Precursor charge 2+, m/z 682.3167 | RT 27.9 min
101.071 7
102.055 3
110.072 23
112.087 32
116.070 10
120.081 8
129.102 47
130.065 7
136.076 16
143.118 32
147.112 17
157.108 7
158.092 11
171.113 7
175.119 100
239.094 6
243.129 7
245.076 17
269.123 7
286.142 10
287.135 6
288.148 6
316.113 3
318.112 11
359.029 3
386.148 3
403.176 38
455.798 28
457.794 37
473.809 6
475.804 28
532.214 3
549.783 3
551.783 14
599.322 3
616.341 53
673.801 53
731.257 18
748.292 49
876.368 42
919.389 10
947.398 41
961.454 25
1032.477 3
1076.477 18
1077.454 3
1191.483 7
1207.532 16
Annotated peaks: y1 at 175.12 | y5 at 616.34 | y8 at 961.45 | y9 at 1076.48 | y10 at 1207.53 | b2 at 288.15 | b3 at 403.18 | b4 at 532.21 | b6 at 748.29 | b7 at 876.37 | b8 at 947.40 | y1-H2O at 157.11 | y1-NH3 at 158.09 | y2-NH3 at 287.14 | y5-NH3 at 599.32 | b3-NH3 at 386.15 | b6-NH3 at 731.26 | a8 at 919.39 | parent-NH3 2+ at 673.80 | int DE at 245.08 | imm. Q at 101.07 | imm. E at 102.06 | imm. R-NH3 at 112.09
Peptide: RMDETDQAIER - 99%
Molecular formula: C53H90N18O22S | Theoretical neutral mass: 1362.6198 Da | Share of listed intensity explained: 62% | Cleavages seen: 8 of 10 | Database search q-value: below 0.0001

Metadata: The biological source of the sample is Arabidopsis thaliana. The proteins underwent trypsin digestion. Instrument = Q Exactive.